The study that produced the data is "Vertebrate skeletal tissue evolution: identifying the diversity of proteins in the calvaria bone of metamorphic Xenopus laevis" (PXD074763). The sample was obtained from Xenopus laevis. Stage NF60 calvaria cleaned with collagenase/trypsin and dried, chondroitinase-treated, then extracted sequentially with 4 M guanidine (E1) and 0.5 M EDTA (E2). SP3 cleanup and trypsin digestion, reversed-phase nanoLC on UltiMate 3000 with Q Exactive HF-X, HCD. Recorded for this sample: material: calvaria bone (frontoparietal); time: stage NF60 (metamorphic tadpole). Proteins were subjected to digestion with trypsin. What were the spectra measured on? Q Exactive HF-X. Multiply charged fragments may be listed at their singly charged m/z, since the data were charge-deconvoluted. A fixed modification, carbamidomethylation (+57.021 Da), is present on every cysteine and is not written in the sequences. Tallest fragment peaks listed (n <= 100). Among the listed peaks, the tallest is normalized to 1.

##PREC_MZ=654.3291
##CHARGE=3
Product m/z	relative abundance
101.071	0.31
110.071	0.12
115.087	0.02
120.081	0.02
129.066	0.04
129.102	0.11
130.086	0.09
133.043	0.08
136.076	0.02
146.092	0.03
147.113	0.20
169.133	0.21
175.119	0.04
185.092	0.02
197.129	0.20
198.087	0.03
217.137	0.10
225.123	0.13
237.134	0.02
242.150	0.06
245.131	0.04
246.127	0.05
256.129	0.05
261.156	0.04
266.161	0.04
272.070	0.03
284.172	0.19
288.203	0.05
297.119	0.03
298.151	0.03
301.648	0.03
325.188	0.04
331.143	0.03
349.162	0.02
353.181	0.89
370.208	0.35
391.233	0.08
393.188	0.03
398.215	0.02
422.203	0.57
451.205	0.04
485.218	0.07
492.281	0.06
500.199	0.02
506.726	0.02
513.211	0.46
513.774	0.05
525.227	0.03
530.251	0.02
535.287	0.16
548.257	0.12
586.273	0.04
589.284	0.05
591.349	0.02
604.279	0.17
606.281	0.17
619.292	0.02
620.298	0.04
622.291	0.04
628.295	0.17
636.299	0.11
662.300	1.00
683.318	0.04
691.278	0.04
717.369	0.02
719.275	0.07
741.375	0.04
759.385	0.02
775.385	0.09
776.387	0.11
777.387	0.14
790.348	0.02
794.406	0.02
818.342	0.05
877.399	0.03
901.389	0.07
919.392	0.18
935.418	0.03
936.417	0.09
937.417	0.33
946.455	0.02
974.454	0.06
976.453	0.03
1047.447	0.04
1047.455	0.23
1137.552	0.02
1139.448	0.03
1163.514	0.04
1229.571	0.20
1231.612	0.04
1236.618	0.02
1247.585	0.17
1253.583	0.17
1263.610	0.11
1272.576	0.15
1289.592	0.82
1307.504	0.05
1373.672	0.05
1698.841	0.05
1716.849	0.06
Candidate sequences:
* LMETLHVESLHCLHNK (0.90)
Modified residues: only the fixed ones; Error: -0.2 ppm; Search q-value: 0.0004; Protein match: Alpha-2-antiplasmin isoform X1 (serpinf2.L, A0A1L8HD88); Precursor neutral mass: 1959.965 Da
Peak annotations: H immonium at 110.071, y1-H2O at 129.102, y1-NH3 at 130.086, C(cam) immonium at 133.043, y1 at 147.113, a2 at 217.137, b2 at 245.131, y2 at 261.156, y3 at 398.215, y13++ at 794.406, y9 at 1137.552, y10 at 1236.618, y11 at 1373.672, y14-H2O at 1698.841, y14 at 1716.849